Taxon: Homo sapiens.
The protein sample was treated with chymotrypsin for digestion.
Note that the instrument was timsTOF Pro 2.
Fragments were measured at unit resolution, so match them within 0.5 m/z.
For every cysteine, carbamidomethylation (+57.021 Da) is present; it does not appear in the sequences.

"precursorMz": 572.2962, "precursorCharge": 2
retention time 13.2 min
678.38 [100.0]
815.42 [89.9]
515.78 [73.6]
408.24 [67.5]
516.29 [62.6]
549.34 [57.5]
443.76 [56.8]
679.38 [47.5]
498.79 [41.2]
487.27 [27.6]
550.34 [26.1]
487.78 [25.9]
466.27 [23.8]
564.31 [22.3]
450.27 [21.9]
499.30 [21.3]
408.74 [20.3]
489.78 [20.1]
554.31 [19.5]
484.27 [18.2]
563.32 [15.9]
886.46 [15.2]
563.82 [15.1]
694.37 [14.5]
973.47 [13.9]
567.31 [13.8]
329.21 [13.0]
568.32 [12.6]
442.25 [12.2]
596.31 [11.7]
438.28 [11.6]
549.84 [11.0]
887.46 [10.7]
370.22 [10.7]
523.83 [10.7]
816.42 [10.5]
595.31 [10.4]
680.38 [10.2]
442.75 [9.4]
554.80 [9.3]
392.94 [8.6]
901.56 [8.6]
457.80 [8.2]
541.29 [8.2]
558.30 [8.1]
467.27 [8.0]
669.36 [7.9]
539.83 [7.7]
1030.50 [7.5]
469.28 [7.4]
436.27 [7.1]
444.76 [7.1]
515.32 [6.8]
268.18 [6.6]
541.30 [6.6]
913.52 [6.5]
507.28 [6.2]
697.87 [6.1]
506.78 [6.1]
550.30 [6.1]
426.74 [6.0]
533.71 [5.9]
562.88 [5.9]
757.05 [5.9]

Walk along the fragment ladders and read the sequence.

With m/z 572.2962 and charge 2+, the precursor has a neutral mass of 1142.578 Da.

Series: y; read from: C-terminus; start: water plus a proton (19.018):
y? 450.27: +431.25 = a stretch that the mass alone does not identify
y? 549.34: +99.07 = V
y? 678.38: +129.04 = E
y? 815.42: +137.04 = H
y? 886.46: +71.04 = A
y? 973.47: +87.01 = S
y? 1030.50: +57.03 = G
Taking the last y ion from MH+ leaves 113.09 = L/I

b ions, from the N-terminus, starting at a proton (1.007):
b? 329.21: +328.20 = a stretch that the mass alone does not identify
b? 466.27: +137.06 = H
b? 595.31: +129.04 = E
b? 694.37: +99.06 = V
Subtract the last b ion from the whole peptide (MH+, less water): 431.20 = a stretch that the mass alone does not identify

Together the steps give LGSAHEV<431.25>, with each open stretch written as its mass. Mass does not tell L from I, so L stands for either.

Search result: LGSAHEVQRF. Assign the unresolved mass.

The gap of 431.25 is QRF, calculated 431.228.
Calculated mass 1142.583 Da; observed 1142.578 Da.

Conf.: 99%
Marked peaks:
m/z 678.38: y5+
m/z 815.42: y6+
m/z 515.78: y9++
m/z 408.24: y6++
m/z 549.34: y4+
m/z 443.76: y7++
m/z 679.38: y5+ isotope
m/z 487.27: y8++
m/z 466.27: b5+
m/z 450.27: y3+
m/z 489.78: b9++
m/z 563.32: precursor-H2O++
m/z 886.46: y7+
m/z 694.37: b7+
m/z 973.47: y8+
m/z 567.31: a6+
m/z 329.21: b4+
m/z 438.28: a5+
m/z 887.46: y7+ isotope
m/z 816.42: y6+ isotope
m/z 595.31: b6+
m/z 467.27: b5+ isotope
m/z 1030.50: y9+
m/z 506.78: y9-H2O++